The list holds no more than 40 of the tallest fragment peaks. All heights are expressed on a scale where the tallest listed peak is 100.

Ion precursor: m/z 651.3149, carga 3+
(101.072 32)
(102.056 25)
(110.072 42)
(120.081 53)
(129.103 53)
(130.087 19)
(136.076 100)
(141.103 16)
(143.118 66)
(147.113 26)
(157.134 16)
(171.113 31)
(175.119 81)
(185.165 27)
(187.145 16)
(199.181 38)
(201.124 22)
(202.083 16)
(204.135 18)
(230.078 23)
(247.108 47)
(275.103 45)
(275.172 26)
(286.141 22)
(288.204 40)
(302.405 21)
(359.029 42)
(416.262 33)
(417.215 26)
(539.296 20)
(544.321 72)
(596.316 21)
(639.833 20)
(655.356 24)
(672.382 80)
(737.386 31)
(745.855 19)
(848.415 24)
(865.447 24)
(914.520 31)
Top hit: [-17.0265]-QYGLDNSGGYK[+114.0429]QQQLR
Reliability: secure, 99%
Modifications: cyclisation to pyroglutamate on the N-terminus and a diglycine remnant of ubiquitin on K11; Formula: C83H126N26O29; Share of listed intensity explained: 59%; Backbone bonds with an ion: 10 of 15; Species: Homo sapiens; Measured neutral mass: 1950.923 Da; Stretches of unproven order: Q1-Y2, G3-N6
Assigned peaks: 101.072 [Q immonium] | 136.076 [Y immonium] | 143.118 [int. GL-CO] | 171.113 [int. GL] | 175.119 [y1] | 202.083 [int. NS] | 230.078 [int. DN] | 247.108 [a2] | 275.103 [b2] | 286.141 [int. GLD] | 288.204 [y2] | 416.262 [y3] | 539.296 [y7++] | 544.321 [y4] | 596.316 [y9++] | 639.833 [y10++] | 655.356 [y5-NH3] | 672.382 [y5] | 745.855 [y12-NH3++] | 914.520 [y6]

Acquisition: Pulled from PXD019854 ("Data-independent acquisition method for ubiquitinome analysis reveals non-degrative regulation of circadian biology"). The sample is from Homo sapiens. Conditions of this sample: strain: U2OS; material: cells; treatment: MG132 (proteasome inhibitor); dose: 10 µM; time: 4 h; medium: DMEM with 10% fetal bovine serum; extract: diGly (K-ε-GG) antibody enrichment; fraction: pool P2. Digestion enzyme: trypsin. Peptides were fragmented with HCD and the spectra were recorded on Q Exactive.